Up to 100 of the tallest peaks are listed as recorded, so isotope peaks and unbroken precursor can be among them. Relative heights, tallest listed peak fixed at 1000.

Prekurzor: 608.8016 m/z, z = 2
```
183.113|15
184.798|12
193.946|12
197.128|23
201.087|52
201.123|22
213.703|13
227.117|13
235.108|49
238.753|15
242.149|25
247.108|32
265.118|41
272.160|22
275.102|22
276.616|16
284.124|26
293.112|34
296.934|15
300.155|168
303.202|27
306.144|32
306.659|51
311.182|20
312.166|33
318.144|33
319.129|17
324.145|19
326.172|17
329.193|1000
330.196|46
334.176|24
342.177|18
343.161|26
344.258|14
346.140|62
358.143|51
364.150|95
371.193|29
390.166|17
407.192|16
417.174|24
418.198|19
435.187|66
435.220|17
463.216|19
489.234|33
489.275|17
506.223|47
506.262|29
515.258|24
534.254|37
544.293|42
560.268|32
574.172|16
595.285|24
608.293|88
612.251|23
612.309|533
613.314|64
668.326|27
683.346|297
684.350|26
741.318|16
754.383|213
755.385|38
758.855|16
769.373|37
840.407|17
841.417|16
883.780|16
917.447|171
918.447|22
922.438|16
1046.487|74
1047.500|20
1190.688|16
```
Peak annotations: internal-AE (201.09) | internal-YA (235.11) | internal-EY-CO (265.12) | a3 (272.16) | internal-EY-H2O (275.10) | internal-PAD (284.12) | internal-EY (293.11) | b3 (300.16) | internal-YAA (306.14) | y6++ (306.66) | y3-H2O (311.18) | y3-NH3 (312.17) | y3 (329.19) | y3 isotope (330.20) | y7++ (342.18) | internal-AEY-H2O (346.14) | internal-AEY (364.15) | internal-AEYA (435.19) | a4 (435.22) | b4 (463.22) | a5 (506.26) | y5 (515.26) | b5 (534.25) | y6-NH3 (595.29) | y6 (612.31) | y6 isotope (613.31) | y7 (683.35) | y7 isotope (684.35) | y8 (754.38) | y8 isotope (755.39) | y9 (917.45) | y9 isotope (918.45) | y10 (1046.49)
Assignment: VAEYAAPADPGR
Estimated probability: 0.99
Modified residues: none | Molecular formula: C53H81N15O18 | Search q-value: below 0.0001 | Source protein: CRISPR-associated helicase Cas3 (CT1971, Q8KB27) | Species: Chlorobaculum tepidum

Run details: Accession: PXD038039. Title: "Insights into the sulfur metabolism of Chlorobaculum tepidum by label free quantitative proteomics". The sample under study is from Chlorobaculum tepidum TLS. Proteins were subjected to digestion with trypsin. The spectra were recorded with HCD fragmentation.